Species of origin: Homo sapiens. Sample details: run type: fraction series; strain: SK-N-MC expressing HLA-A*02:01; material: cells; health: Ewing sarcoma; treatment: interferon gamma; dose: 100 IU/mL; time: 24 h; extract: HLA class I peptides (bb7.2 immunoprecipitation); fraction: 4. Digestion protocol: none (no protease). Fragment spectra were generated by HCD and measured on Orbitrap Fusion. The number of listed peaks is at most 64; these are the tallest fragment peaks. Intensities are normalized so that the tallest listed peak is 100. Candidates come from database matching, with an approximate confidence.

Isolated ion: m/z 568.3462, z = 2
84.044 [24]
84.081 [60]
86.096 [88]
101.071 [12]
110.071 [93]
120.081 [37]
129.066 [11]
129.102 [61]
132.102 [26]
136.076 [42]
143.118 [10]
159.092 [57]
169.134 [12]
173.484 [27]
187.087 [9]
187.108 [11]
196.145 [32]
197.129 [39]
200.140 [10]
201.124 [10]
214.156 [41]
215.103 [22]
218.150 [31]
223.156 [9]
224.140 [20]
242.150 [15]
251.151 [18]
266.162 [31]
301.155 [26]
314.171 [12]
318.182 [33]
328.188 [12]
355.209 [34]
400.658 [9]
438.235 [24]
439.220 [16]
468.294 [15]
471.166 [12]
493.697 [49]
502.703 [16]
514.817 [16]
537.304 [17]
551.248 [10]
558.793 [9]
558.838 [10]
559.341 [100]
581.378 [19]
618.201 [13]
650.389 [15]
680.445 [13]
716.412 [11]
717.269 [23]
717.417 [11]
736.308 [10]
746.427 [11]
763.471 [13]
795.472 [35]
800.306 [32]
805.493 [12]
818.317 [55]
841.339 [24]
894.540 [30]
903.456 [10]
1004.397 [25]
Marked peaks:
- prec-H2O++, 559.341
- imm H, 110.071
- imm L/I, 86.096
- imm K-NH3, 84.081
- a2+, 214.156
- y7+, 795.472
- y3+, 355.209
- internal-HK, 266.162
- y2+, 218.150
- y8+, 894.540
- imm Q-NH3, 84.044
- b4-H2O+, 438.235
- internal-VD, 215.103
- b2-H2O+, 224.140
- y5+, 581.378
- internal-LH, 251.151
- b5-H2O+, 537.304
- b9-H2O++, 514.817
- b4-NH3+, 439.220
- y4+, 468.294
- b2+, 242.150
- b6-H2O+, 650.389
- b7-H2O+, 763.471
- y6+, 680.445
- internal-VDV, 314.171
- internal-LVD, 328.188
- a1+, 101.071
- internal-VD-CO, 187.108
- y2-NH3+, 201.124
- y2-H2O+, 200.140
- internal-LH-CO, 223.156
Peptide call: QLVDVLLHKA
ID confidence: near certain
Mods: none
Molecular formula: C52H90N14O14
Calculated monoisotopic mass: 1134.6761 Da
Mass error: +1.5 ppm
Explained intensity: 53%
Cleavages seen: 7 of 9
Species: Homo sapiens
Order not shown by the fragments: Q1-L2, K9-A10